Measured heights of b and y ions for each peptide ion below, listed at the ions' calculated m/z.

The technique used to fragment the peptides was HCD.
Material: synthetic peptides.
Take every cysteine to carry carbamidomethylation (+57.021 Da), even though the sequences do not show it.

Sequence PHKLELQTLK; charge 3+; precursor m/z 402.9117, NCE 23
-----
- (147.113; 30) "y1"
- (235.119; 12) "b2"
- (238.653; 3) "b4^2"
- (260.197; 3) "y2"
- (301.697; 2) "y5^2"
- (303.174; 6) "b5^2"
- (359.716; 8) "b6^2"
- (361.245; 11) "y3"
- (363.214; 7) "b3"
- (423.745; 6) "b7^2"
- (474.269; 21) "b8^2"
- (486.808; 22) "y8^2"
- (489.303; 8) "y4"
- (530.811; 17) "b9^2"
- (555.338; 100) "y9^2"
- (602.387; 12) "y5"
- (605.341; 4) "b5"
- (731.430; 5) "y6"
- (844.514; 4) "y7"
- (947.531; 4) "b8"
-----

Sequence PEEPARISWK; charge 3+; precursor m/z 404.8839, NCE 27
-----
- (147.113; 28) "y1"
- (227.103; 37) "b2"
- (333.192; 8) "y2"
- (340.672; 7) "b6^2"
- (345.208; 1) "y5^2"
- (356.145; 20) "b3"
- (380.727; 1) "y6^2"
- (397.214; 3) "b7^2"
- (420.224; 7) "y3"
- (429.253; 100) "y7^2"
- (440.730; 17) "b8^2"
- (453.198; 2) "b4"
- (493.775; 48) "y8^2"
- (524.235; 1) "b5"
- (533.308; 6) "y4"
- (533.769; 7) "b9^2"
- (558.296; 100) "y9^2"
- (680.336; 1) "b6"
- (689.409; 2) "y5"
- (760.446; 3) "y6"
- (793.420; 1) "b7"
- (857.499; 31) "y7"
- (880.452; 11) "b8"
-----

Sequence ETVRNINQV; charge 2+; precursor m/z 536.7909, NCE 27
-----
- (118.086; 10) "y1"
- (231.098; 11) "b2"
- (246.145; 23) "y2"
- (360.188; 17) "y3"
- (414.222; 16) "b7^2"
- (478.251; 45) "b8^2"
- (486.267; 7) "b4"
- (600.310; 10) "b5"
- (713.394; 57) "b6"
- (743.416; 10) "y6"
- (827.437; 100) "b7"
- (842.484; 15) "y7"
- (955.496; 23) "b8"
-----

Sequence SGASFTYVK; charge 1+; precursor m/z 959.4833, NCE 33
-----
- (145.061; 15) "b2"
- (147.113; 47) "y1"
- (216.098; 41) "b3"
- (246.181; 67) "y2"
- (303.130; 47) "b4"
- (409.245; 100) "y3"
- (450.198; 24) "b5"
- (510.292; 98) "y4"
- (551.246; 44) "b6"
- (657.361; 27) "y5"
- (714.309; 30) "b7"
- (744.393; 24) "y6"
- (813.378; 14) "b8"
- (815.430; 10) "y7"
- (872.451; 7) "y8"
-----

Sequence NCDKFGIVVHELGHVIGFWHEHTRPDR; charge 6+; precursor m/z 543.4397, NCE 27
-----
- (175.119; 3) "y1"
- (275.081; 3) "b2"
- (349.841; 1) "y8^3"
- (390.108; 1) "b3"
- (391.207; 3) "y6^2"
- (411.867; 1) "y9^3"
- (418.192; 1) "b7^2"
- (455.728; 5) "y7^2"
- (460.890; 1) "y10^3"
- (467.726; 1) "b8^2"
- (479.897; 4) "y11^3"
- (517.592; 9) "y12^3"
- (524.258; 5) "y8^2"
- (536.265; 6) "b14^3"
- (543.300; 100) "y4"
- (550.615; 5) "y13^3"
- (569.287; 2) "b15^3"
- (615.308; 2) "y15^3"
- (617.297; 3) "y9^2"
- (653.003; 2) "y16^3"
- (696.017; 3) "y17^3"
- (719.342; 10) "y11^2"
- (722.293; 2) "b6"
- (735.364; 2) "b13^2"
- (741.703; 2) "y18^3"
- (775.884; 5) "y12^2"
- (803.893; 2) "b14^2"
- (825.418; 1) "y13^2"
- (835.377; 3) "b7"
-----

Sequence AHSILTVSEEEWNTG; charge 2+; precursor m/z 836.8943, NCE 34
-----
- (177.087; 43) "y2"
- (209.103; 100) "b2"
- (296.135; 51) "b3"
- (409.219; 36) "b4"
- (522.303; 60) "b5"
- (623.351; 44) "b6"
- (722.420; 34) "b7"
- (1067.537; 33) "b10"
- (1196.579; 49) "b11"
-----

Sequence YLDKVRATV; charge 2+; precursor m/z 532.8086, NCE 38
-----
- (118.086; 3) "y1"
- (219.134; 4) "y2"
- (277.155; 6) "b2"
- (337.221; 6) "y6^2"
- (388.227; 2) "b6^2"
- (392.182; 3) "b3"
- (394.735; 8) "y7^2"
- (446.272; 13) "y4"
- (451.277; 8) "y8^2"
- (474.269; 1) "b8^2"
- (545.341; 28) "y5"
- (673.436; 40) "y6"
- (788.462; 100) "y7"
- (901.547; 19) "y8"
-----

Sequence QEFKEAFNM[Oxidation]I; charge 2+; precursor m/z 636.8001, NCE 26
-----
- (132.102; 26) "y1"
- (258.108; 62) "b2"
- (279.137; 100) "y2"
- (393.180; 50) "y3"
- (405.177; 31) "b3"
- (497.735; 25) "b8^2"
- (540.249; 35) "y4"
- (571.253; 59) "b9^2"
- (611.286; 15) "y5"
- (733.352; 23) "b6"
- (740.328; 10) "y6"
- (868.423; 21) "y7"
- (880.420; 30) "b7"
- (994.463; 30) "b8"
- (1015.492; 76) "y8"
- (1144.534; 21) "y9"
-----

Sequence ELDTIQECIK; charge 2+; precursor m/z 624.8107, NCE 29
-----
- (147.113; 15) "y1"
- (243.134; 14) "b2"
- (260.197; 6) "y2"
- (358.161; 5) "b3"
- (395.710; 4) "y6^2"
- (420.228; 23) "y3"
- (446.234; 2) "y7^2"
- (459.209; 8) "b4"
- (503.747; 1) "y8^2"
- (549.270; 35) "y4"
- (560.289; 1) "y9^2"
- (572.293; 1) "b5"
- (677.329; 100) "y5"
- (790.413; 48) "y6"
- (829.394; 1) "b7"
- (891.460; 35) "y7"
- (1006.487; 76) "y8"
-----

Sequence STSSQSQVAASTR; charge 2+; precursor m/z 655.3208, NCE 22
-----
- (189.087; 19) "b2"
- (276.167; 14) "y2"
- (363.199; 60) "y3"
- (434.236; 64) "y4"
- (491.210; 24) "b5"
- (505.273; 100) "y5"
- (561.281; 76) "y11^2"
- (578.242; 14) "b6"
- (604.341; 50) "y6"
- (706.300; 11) "b7"
- (732.400; 26) "y7"
- (805.369; 26) "b8"
- (819.432; 98) "y8"
- (876.406; 23) "b9"
- (1034.522; 34) "y10"
- (1121.555; 27) "y11"
-----

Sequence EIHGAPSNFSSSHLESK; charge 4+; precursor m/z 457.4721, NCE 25
-----
- (147.113; 31) "y1"
- (234.126; 10) "y6^3"
- (234.145; 28) "y2"
- (243.134; 12) "b2"
- (303.156; 14) "b6^2"
- (307.169; 7) "y5^2"
- (341.170; 8) "y9^3"
- (346.672; 5) "b7^2"
- (350.685; 5) "y6^2"
- (363.187; 6) "y3"
- (380.193; 7) "b3"
- (394.201; 42) "y7^2"
- (403.693; 7) "b8^2"
- (437.214; 13) "b4"
- (437.717; 100) "y8^2"
- (440.546; 13) "y12^3"
- (476.271; 10) "y4"
- (508.251; 56) "b5"
- (511.251; 65) "y9^2"
- (568.273; 28) "y10^2"
- (611.789; 13) "y11^2"
- (613.330; 11) "y5"
- (692.336; 8) "b7"
- (700.362; 8) "y6"
- (787.394; 18) "y7"
- (806.379; 24) "b8"
- (874.427; 16) "y8"
-----